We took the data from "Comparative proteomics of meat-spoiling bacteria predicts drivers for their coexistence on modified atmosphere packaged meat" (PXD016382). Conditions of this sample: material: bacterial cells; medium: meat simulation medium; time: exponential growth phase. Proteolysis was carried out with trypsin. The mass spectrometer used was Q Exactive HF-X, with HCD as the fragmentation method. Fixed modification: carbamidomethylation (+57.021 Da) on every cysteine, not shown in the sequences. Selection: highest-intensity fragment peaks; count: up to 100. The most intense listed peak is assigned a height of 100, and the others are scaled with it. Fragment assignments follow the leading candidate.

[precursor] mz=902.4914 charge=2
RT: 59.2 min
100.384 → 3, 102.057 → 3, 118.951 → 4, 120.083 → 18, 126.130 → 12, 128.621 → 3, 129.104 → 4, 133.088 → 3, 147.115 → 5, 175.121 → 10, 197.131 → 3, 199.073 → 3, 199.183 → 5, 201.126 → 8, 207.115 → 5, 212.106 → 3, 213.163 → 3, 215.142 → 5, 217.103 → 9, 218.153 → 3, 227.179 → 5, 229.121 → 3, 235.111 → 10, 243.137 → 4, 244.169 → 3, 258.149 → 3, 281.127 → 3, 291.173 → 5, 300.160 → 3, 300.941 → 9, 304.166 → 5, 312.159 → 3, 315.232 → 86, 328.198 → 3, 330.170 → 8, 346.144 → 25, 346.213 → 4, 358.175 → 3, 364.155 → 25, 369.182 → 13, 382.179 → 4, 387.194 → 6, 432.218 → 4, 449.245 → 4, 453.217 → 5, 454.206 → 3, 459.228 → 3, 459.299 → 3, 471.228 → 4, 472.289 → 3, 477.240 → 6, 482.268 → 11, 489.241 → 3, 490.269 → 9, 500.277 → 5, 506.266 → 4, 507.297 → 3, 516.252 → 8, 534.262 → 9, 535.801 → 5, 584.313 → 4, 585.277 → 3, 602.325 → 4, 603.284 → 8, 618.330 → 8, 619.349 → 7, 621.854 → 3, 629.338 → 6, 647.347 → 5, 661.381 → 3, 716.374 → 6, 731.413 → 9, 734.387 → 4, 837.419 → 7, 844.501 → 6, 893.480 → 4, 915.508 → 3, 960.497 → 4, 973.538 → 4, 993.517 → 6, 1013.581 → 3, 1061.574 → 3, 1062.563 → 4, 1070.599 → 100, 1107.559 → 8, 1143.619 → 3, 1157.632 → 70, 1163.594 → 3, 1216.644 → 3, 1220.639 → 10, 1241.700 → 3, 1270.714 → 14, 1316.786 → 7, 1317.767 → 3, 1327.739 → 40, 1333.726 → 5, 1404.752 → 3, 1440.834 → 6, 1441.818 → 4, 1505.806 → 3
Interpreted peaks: 102.057 = imm(E), 120.083 = imm(F), 175.121 = y(1), 199.183 = int. LL-CO, 201.126 = int. LS, 207.115 = a(2), 215.142 = int. EL-CO, 217.103 = b(2)-H2O, 227.179 = int. LL, 229.121 = int. VE, 235.111 = b(2), 243.137 = int. EL, 258.149 = int. GLS, 300.160 = int. ELG, 304.166 = y(2), 312.159 = int. SEL-H2O, 330.170 = int. SEL, 346.144 = b(3)-H2O, 364.155 = b(3), 387.194 = int. SELG, 449.245 = a(4), 459.228 = b(4)-H2O, 477.240 = b(4), 490.269 = y(4), 506.266 = a(5), 516.252 = b(5)-H2O, 534.262 = b(5), 535.801 = y(9)^2, 618.330 = y(5), 619.349 = a(6), 629.338 = b(6)-H2O, 647.347 = b(6), 716.374 = b(7)-H2O, 731.413 = y(6), 734.387 = b(7), 844.501 = y(7), 893.480 = parent-H2O^2, 973.538 = y(8), 1070.599 = y(9), 1157.632 = y(10), 1270.714 = y(11), 1327.739 = y(12), 1440.834 = y(13)
Possible peptides:
* FSELGLSPELLQSVER | 0.99
Formula: C80H130N20O27
Calculated mass: 1802.9414 Da
Precursor error: +14.9 ppm
Intensity explained: 60%
Bond coverage: 13 of 15
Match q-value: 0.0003
Source protein: DEAD-box ATP-dependent RNA helicase CshA (cshA, A0AAW8RAM1)
Protein positions: 8-23
Neutral mass: 1802.968 Da
Probably mixed in: NPSTAILNGVGFLTEDR/2 at m/z 902.48, with 212.106 = b(2), 471.228 = b(5), 584.313 = b(6), 837.419 = y(7), 993.517 = y(9), 1107.559 = y(10), 1220.639 = y(11), 1333.726 = y(12), 1505.806 = y(14)